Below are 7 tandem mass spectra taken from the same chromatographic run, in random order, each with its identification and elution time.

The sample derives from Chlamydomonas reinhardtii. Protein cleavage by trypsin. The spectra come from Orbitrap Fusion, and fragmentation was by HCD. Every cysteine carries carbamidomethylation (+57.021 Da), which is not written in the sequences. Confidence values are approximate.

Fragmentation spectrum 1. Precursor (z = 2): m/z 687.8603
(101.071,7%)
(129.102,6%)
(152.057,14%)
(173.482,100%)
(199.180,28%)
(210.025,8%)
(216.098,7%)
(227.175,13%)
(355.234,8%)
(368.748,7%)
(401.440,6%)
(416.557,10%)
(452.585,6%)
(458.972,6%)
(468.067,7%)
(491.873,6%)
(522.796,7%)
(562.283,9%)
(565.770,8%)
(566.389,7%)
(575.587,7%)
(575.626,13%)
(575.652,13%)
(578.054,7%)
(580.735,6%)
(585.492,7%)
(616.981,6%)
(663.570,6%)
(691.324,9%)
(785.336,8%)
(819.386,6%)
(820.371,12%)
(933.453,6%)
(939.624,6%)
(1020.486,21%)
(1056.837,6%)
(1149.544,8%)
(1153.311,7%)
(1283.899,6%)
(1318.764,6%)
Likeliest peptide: ILQSIEQ(+0.98)SEQAK, 95%
Marked peaks:
(101.071,7%) = imm. Q
(129.102,6%) = y1-H2O
(152.057,14%) = ?
(173.482,100%) = ?
(199.180,28%) = a2
(210.025,8%) = ?
(216.098,7%) = ?
(227.175,13%) = b2
(355.234,8%) = b3
(368.748,7%) = ?
(401.440,6%) = ?
(416.557,10%) = ?
(452.585,6%) = ?
(458.972,6%) = ?
(468.067,7%) = ?
(491.873,6%) = ?
(522.796,7%) = ?
(562.283,9%) = y5
(565.770,8%) = y10-H2O^2
(566.389,7%) = ?
(575.587,7%) = ?
(575.626,13%) = ?
(575.652,13%) = ?
(578.054,7%) = ?
(580.735,6%) = ?
(585.492,7%) = ?
(616.981,6%) = ?
(663.570,6%) = ?
(691.324,9%) = y6
(785.336,8%) = ?
(819.386,6%) = ?
(820.371,12%) = y7
(933.453,6%) = y8
(939.624,6%) = ?
(1020.486,21%) = y9
(1056.837,6%) = ?
(1149.544,8%) = ?
(1153.311,7%) = ?
(1283.899,6%) = ?
(1318.764,6%) = ?
Recorded at 50.0 min

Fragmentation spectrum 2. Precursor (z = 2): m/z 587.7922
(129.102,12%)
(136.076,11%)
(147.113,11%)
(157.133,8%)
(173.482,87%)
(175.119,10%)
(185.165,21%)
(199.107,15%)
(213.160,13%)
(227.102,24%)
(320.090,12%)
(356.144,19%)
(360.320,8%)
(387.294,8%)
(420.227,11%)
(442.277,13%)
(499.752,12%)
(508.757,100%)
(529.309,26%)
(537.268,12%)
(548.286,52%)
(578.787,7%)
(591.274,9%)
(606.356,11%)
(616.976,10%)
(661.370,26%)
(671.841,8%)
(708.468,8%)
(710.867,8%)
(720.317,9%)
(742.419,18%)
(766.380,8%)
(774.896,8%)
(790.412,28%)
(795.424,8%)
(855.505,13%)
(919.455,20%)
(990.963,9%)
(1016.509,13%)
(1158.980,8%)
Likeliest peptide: TGPEELGACLK, 99%
Marked peaks:
(129.102,12%) = y1-H2O
(136.076,11%) = ?
(147.113,11%) = y1
(157.133,8%) = ?
(173.482,87%) = ?
(175.119,10%) = ?
(185.165,21%) = ?
(199.107,15%) = PE-CO internal
(213.160,13%) = ?
(227.102,24%) = PE internal
(320.090,12%) = ?
(356.144,19%) = PEE internal
(360.320,8%) = ?
(387.294,8%) = ?
(420.227,11%) = y3
(442.277,13%) = ?
(499.752,12%) = y9-H2O^2
(508.757,100%) = y9^2
(529.309,26%) = ?
(537.268,12%) = y10^2
(548.286,52%) = y5
(578.787,7%) = parent-H2O^2
(591.274,9%) = ?
(606.356,11%) = ?
(616.976,10%) = ?
(661.370,26%) = y6
(671.841,8%) = ?
(708.468,8%) = ?
(710.867,8%) = ?
(720.317,9%) = ?
(742.419,18%) = ?
(766.380,8%) = ?
(774.896,8%) = ?
(790.412,28%) = y7
(795.424,8%) = ?
(855.505,13%) = ?
(919.455,20%) = y8
(990.963,9%) = ?
(1016.509,13%) = y9
(1158.980,8%) = ?
Recorded at 59.5 min

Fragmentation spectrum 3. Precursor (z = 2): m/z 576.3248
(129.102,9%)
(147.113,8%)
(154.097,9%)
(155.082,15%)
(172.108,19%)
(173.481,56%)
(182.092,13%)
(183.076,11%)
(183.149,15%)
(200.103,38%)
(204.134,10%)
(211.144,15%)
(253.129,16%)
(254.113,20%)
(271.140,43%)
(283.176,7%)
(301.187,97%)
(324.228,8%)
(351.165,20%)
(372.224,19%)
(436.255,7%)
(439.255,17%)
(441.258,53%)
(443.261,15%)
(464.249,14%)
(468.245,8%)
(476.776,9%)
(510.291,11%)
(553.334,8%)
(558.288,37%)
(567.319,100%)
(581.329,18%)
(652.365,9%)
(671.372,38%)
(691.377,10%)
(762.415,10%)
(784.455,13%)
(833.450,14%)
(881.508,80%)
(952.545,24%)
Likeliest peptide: QAAPLIDAAPGK, 99%
Marked peaks:
(129.102,9%) = y1-H2O
(147.113,8%) = y1
(154.097,9%) = ?
(155.082,15%) = PG internal
(172.108,19%) = a2
(173.481,56%) = ?
(182.092,13%) = b2-H2O
(183.076,11%) = b2-NH3
(183.149,15%) = PL-CO internal
(200.103,38%) = b2
(204.134,10%) = y2
(211.144,15%) = PL internal
(253.129,16%) = b3-H2O
(254.113,20%) = b3-NH3
(271.140,43%) = b3
(283.176,7%) = y3-H2O
(301.187,97%) = y3
(324.228,8%) = PLI internal
(351.165,20%) = b4-NH3
(372.224,19%) = y4
(436.255,7%) = ?
(439.255,17%) = PLID internal
(441.258,53%) = y9^2
(443.261,15%) = y5
(464.249,14%) = b5-NH3
(468.245,8%) = ?
(476.776,9%) = y10^2
(510.291,11%) = PLIDA internal
(553.334,8%) = ?
(558.288,37%) = y6
(567.319,100%) = parent-H2O^2
(581.329,18%) = PLIDAA internal
(652.365,9%) = ?
(671.372,38%) = y7
(691.377,10%) = b7-H2O
(762.415,10%) = b8-H2O
(784.455,13%) = y8
(833.450,14%) = b9-H2O
(881.508,80%) = y9
(952.545,24%) = y10
Recorded at 53.9 min

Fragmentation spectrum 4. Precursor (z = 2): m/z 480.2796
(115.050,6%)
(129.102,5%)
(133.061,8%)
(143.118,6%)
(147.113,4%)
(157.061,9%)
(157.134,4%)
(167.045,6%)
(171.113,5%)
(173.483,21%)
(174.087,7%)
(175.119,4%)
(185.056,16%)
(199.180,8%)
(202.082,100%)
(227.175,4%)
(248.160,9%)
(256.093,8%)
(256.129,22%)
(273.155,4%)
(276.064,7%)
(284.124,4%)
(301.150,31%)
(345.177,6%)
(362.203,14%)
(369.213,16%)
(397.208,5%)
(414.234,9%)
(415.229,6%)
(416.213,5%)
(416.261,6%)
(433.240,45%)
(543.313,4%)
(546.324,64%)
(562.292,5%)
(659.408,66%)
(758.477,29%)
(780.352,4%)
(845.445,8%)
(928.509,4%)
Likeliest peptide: SNVLIANTK, 99%
Marked peaks:
(115.050,6%) = ?
(129.102,5%) = y1-H2O
(133.061,8%) = ?
(143.118,6%) = ?
(147.113,4%) = y1
(157.061,9%) = ?
(157.134,4%) = ?
(167.045,6%) = ?
(171.113,5%) = ?
(173.483,21%) = ?
(174.087,7%) = a2
(175.119,4%) = ?
(185.056,16%) = b2-NH3
(199.180,8%) = LI-CO internal
(202.082,100%) = b2
(227.175,4%) = LI internal
(248.160,9%) = y2
(256.093,8%) = ?
(256.129,22%) = ?
(273.155,4%) = a3
(276.064,7%) = ?
(284.124,4%) = b3-NH3
(301.150,31%) = b3
(345.177,6%) = y3-NH3
(362.203,14%) = y3
(369.213,16%) = ?
(397.208,5%) = b4-NH3
(414.234,9%) = b4
(415.229,6%) = y4-H2O
(416.213,5%) = y4-NH3
(416.261,6%) = ?
(433.240,45%) = y4
(543.313,4%) = ?
(546.324,64%) = y5
(562.292,5%) = ?
(659.408,66%) = y6
(758.477,29%) = y7
(780.352,4%) = ?
(845.445,8%) = ?
(928.509,4%) = ?
Recorded at 41.3 min

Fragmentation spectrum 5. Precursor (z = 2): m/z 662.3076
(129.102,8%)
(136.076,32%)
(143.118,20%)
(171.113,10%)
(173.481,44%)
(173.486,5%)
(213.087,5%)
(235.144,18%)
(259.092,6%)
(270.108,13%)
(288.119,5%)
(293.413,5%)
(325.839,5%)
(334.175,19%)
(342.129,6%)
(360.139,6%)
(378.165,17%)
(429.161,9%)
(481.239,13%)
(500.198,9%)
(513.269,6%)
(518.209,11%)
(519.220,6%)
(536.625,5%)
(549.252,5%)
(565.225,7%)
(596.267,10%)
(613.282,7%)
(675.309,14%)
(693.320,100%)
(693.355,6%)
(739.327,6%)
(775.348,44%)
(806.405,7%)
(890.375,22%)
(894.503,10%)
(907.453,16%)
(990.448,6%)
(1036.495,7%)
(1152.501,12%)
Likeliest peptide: ASEETLPN(+0.98)GNYK, 99%
Marked peaks:
(129.102,8%) = y1-H2O
(136.076,32%) = imm. Y
(143.118,20%) = ?
(171.113,10%) = ?
(173.481,44%) = ?
(173.486,5%) = ?
(213.087,5%) = PN(+0.98) internal
(235.144,18%) = ?
(259.092,6%) = EE internal
(270.108,13%) = b3-H2O
(288.119,5%) = b3
(293.413,5%) = ?
(325.839,5%) = ?
(334.175,19%) = ?
(342.129,6%) = EET-H2O internal
(360.139,6%) = EET internal
(378.165,17%) = ?
(429.161,9%) = ?
(481.239,13%) = y4
(500.198,9%) = b5-H2O
(513.269,6%) = ?
(518.209,11%) = b5
(519.220,6%) = ?
(536.625,5%) = ?
(549.252,5%) = ?
(565.225,7%) = ?
(596.267,10%) = y5
(613.282,7%) = b6-H2O
(675.309,14%) = ?
(693.320,100%) = y6
(693.355,6%) = ?
(739.327,6%) = ?
(775.348,44%) = ?
(806.405,7%) = y7
(890.375,22%) = ?
(894.503,10%) = ?
(907.453,16%) = y8
(990.448,6%) = ?
(1036.495,7%) = y9
(1152.501,12%) = ?
Recorded at 43.0 min

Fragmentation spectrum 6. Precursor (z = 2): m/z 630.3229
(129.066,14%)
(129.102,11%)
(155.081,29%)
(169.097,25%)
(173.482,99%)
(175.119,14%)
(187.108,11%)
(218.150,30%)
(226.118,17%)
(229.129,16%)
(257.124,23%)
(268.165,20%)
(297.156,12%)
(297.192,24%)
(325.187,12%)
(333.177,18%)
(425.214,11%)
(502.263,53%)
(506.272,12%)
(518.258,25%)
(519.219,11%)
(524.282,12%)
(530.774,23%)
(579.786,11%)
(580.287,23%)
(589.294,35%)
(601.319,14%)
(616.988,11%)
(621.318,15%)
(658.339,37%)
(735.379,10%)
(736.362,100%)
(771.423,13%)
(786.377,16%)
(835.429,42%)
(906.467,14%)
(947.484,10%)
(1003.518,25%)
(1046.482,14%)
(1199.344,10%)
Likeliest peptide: AGAGPAVFAGQN(+0.98)AK, 98%
Marked peaks:
(129.066,14%) = b2
(129.102,11%) = y1-H2O
(155.081,29%) = GP internal
(169.097,25%) = PA internal
(173.482,99%) = ?
(175.119,14%) = ?
(187.108,11%) = ?
(218.150,30%) = y2
(226.118,17%) = AGP internal
(229.129,16%) = a4
(257.124,23%) = b4
(268.165,20%) = PAV internal
(297.156,12%) = AGPA internal
(297.192,24%) = ?
(325.187,12%) = GPAV internal
(333.177,18%) = y3
(425.214,11%) = b6
(502.263,53%) = y10^2
(506.272,12%) = b7-H2O
(518.258,25%) = y5
(519.219,11%) = ?
(524.282,12%) = b7
(530.774,23%) = y11^2
(579.786,11%) = ?
(580.287,23%) = ?
(589.294,35%) = y6
(601.319,14%) = ?
(616.988,11%) = ?
(621.318,15%) = parent-H2O^2
(658.339,37%) = ?
(735.379,10%) = ?
(736.362,100%) = y7
(771.423,13%) = ?
(786.377,16%) = ?
(835.429,42%) = y8
(906.467,14%) = y9
(947.484,10%) = ?
(1003.518,25%) = y10
(1046.482,14%) = ?
(1199.344,10%) = ?
Recorded at 49.5 min

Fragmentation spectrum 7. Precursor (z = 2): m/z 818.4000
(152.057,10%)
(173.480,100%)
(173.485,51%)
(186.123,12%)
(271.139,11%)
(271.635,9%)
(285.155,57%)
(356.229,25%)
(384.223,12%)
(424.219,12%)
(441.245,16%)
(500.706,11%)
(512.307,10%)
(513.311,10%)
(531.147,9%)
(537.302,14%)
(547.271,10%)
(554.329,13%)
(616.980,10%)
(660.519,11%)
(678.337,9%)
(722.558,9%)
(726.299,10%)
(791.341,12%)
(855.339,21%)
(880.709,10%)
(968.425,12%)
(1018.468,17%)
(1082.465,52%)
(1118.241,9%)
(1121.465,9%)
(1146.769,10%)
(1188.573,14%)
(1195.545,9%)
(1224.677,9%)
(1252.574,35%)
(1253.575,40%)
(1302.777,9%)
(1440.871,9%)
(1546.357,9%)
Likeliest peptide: IGNVGINLEDM(+15.99)ESTK, 99%
Marked peaks:
(152.057,10%) = ?
(173.480,100%) = ?
(173.485,51%) = ?
(186.123,12%) = ?
(271.139,11%) = GNV internal
(271.635,9%) = ?
(285.155,57%) = b3
(356.229,25%) = a4
(384.223,12%) = b4
(424.219,12%) = b5-NH3
(441.245,16%) = b5
(500.706,11%) = ?
(512.307,10%) = ?
(513.311,10%) = ?
(531.147,9%) = ?
(537.302,14%) = b6-NH3
(547.271,10%) = y5-CH4SO
(554.329,13%) = b6
(616.980,10%) = ?
(660.519,11%) = ?
(678.337,9%) = ?
(722.558,9%) = ?
(726.299,10%) = y6
(791.341,12%) = y7-CH4SO
(855.339,21%) = y7
(880.709,10%) = ?
(968.425,12%) = y8
(1018.468,17%) = y9-CH4SO
(1082.465,52%) = y9
(1118.241,9%) = ?
(1121.465,9%) = ?
(1146.769,10%) = ?
(1188.573,14%) = y11-CH4SO
(1195.545,9%) = y10
(1224.677,9%) = ?
(1252.574,35%) = y11
(1253.575,40%) = y11 isotope
(1302.777,9%) = ?
(1440.871,9%) = ?
(1546.357,9%) = ?
Recorded at 67.5 min